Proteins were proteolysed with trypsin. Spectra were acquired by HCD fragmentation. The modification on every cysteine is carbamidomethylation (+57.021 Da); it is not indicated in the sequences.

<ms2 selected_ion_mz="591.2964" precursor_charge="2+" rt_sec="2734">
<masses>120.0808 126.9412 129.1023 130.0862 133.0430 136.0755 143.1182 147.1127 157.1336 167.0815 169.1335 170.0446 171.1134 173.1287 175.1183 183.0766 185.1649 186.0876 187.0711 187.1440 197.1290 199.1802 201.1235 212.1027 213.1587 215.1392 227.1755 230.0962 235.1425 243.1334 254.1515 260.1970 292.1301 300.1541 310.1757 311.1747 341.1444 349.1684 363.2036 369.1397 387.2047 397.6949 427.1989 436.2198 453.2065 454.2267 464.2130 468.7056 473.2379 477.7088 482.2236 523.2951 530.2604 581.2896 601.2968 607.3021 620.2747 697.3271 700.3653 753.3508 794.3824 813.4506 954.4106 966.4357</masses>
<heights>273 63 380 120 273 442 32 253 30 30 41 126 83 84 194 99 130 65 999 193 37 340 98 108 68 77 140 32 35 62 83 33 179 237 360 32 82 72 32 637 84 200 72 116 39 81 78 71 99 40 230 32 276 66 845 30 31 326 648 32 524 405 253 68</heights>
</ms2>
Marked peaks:
147.1127	y1
310.1757	y2
473.2379	y3
530.2604	y4
601.2968	y5
700.3653	y6
813.4506	y7
183.0766	b2
369.1397	b4
482.2236	b5
581.2896	b6
129.1023	y1-H2O
130.0862	y1-NH3
464.2130	b5-H2O
212.1027	a3
341.1444	a4
454.2267	a5
143.1182	int(VA-CO)
171.1134	int(VA)
185.1649	int(LV-CO)
187.0711	int(GE)
213.1587	int(LV)
215.1392	int(EL-CO)
243.1334	int(EL)
292.1301	int(AGY)
300.1541	int(GEL)
136.0755	Y immonium
Rank 1: (-17.03)-QAGELVAGYYK
Assignment confidence: 99%
Elemental formula: C55H80N12O17
Error: +1.5 ppm
Matched intensity: 63%
Backbone bonds with an ion: 8 of 10
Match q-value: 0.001
Measured neutral mass: 1180.578 Da
Residues the ladder does not order: Q1-A2, G3-E4